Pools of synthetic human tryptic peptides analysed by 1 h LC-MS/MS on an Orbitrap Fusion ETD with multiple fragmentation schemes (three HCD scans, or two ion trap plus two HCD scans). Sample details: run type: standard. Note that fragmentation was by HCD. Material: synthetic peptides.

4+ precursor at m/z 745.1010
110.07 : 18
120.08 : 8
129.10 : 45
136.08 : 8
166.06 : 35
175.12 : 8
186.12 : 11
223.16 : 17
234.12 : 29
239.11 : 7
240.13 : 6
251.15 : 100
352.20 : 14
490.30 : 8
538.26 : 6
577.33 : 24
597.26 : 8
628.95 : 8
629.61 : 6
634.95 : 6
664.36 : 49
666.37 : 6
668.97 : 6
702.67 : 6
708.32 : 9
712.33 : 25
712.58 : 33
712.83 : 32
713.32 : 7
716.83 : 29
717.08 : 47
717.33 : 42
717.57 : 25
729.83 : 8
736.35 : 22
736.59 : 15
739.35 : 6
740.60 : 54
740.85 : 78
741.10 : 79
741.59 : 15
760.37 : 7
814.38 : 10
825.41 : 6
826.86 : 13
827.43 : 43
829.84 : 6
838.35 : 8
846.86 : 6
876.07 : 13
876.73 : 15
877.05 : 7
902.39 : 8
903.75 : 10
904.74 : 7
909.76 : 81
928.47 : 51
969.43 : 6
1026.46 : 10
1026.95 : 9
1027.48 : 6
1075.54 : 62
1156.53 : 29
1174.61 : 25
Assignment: IHTGEKPYNC[Carbamidomethyl]EEC[Carbamidomethyl]GKVFTYSSTLTR
How sure: high
Calculated monoisotopic mass: 2976.3746 Da; Precursor error: +0.1 ppm; Matched intensity: 71%; Residues whose order the peaks leave open: G4-E5, P7-Y8, C10-E12, C13-G14, T22-T24
Peak assignments: y1 175.12, y4 490.30, y5 577.33, y6 664.36, y7 827.43, y8 928.47, y9 1075.54, y10 1174.61, y13++ 760.37, y16++ 969.43, y17++ 1026.46, y19++ 1156.53, y22+++ 876.07, y23+++ 909.76, y24++++ 716.83, b2 251.15, b3 352.20, b5 538.26, b6 666.37, b12++ 729.83, b14++ 838.35, b15++ 902.39, b16+++ 634.95, y3-H2O++ 186.12, b14-NH3++ 829.84, a2 223.16, precursor-H2O++++ 740.60, precursor-NH3++++ 740.85, HT internal 239.11, Imm-H 110.07, Imm-F 120.08, Imm-Y 136.08, y24++++ isotope 717.08, y24++++ 2nd isotope 717.33, y24++++ 3rd isotope 717.57, precursor-NH3++++ isotope 741.10